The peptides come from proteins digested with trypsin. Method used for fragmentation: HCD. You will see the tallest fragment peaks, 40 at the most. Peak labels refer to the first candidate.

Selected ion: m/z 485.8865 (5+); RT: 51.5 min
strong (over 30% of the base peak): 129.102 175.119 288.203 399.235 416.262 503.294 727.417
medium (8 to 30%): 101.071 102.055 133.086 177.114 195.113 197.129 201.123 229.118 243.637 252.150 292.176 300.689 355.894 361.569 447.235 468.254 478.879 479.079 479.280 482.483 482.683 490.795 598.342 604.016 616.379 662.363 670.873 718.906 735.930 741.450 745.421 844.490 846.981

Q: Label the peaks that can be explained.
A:
y1 +R	175.119
y2 +L	288.203
y3 +Q	416.262
y4 +S	503.294
y4++	252.150
y5 +L	616.379
y6 +E	745.421
y7 +V	844.490
b2++ +KK	129.102
b6	741.450
b11++	670.873
b12++ +L	727.417
b15+++ +KVE	604.016
y3-NH3	399.235
y4-NH3++	243.637
b8-NH3++	490.795
b11-NH3++	662.363
b12-NH3++	718.906
prec-NH3^5	482.483
internal-LS	201.123
internal-LD	229.118
immonium Q	101.071
immonium E	102.055
prec-NH3^5 iso1	482.683

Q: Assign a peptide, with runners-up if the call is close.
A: KKEELLKQLDDLKVELSQLR (confidence 99%)

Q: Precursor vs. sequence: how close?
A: Error in ppm: +0.4 (calculated m/z 485.8863).